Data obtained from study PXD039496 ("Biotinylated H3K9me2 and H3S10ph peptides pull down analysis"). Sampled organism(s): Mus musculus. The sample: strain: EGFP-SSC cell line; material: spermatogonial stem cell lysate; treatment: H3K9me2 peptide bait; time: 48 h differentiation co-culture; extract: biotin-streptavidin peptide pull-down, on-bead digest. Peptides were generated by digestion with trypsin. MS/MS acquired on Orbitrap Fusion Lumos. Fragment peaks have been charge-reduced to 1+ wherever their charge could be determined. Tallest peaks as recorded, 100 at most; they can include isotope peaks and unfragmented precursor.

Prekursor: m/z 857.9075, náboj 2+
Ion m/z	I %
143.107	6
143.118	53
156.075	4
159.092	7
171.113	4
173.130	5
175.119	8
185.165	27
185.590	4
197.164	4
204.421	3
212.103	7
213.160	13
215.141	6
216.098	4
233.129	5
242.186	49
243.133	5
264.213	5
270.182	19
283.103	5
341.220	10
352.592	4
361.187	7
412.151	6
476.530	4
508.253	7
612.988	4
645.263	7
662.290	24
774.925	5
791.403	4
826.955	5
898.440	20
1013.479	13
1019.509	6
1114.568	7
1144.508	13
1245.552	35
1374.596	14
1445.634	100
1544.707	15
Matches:
- [+57.0215]-IVAETMDNYLFGER (prob. 80%)
Observed mass: 1713.800 Da
Peak annotations: 1445.634 y12+; 143.118 a1+; 242.186 a2+; 1245.552 y10+; 898.440 y7+; 270.182 b2+; 1544.707 y13+; 1374.596 y11+; 1013.479 y8+; 1144.508 y9+; 341.220 b3+; 175.119 y1+; 508.253 y4+; 361.187 y3+; 171.113 b1+